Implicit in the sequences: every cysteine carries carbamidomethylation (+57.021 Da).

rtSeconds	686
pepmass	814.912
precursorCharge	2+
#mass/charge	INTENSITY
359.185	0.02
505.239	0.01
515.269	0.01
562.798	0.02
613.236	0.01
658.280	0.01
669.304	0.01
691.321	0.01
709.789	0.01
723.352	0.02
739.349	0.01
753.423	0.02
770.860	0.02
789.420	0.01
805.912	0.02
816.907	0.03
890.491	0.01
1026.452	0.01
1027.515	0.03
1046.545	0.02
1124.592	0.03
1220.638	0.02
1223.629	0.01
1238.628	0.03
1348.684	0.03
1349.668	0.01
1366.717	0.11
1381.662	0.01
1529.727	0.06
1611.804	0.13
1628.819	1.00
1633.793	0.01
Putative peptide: VYQNPHTGELIETK, probability 0.99
Formula: C72H113N19O24; Matched intensity: 76%; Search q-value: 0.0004; Stretches of unproven order: V1-Y2, P5-H6, G8-E9, L10-E12, T13-K14
Fragment ions:
505.239  b_4
562.798  y_10^2
739.349  b_6
789.420  y_7
805.912  prec-18^2
890.491  y_8
1026.452  b_9
1124.592  y_10
1220.638  y_11-18
1238.628  y_11
1348.684  y_12-18
1349.668  y_12-17
1366.717  y_12
1381.662  b_12
1628.819  prec

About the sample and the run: The protease here was trypsin. Instrument | timsTOF Pro.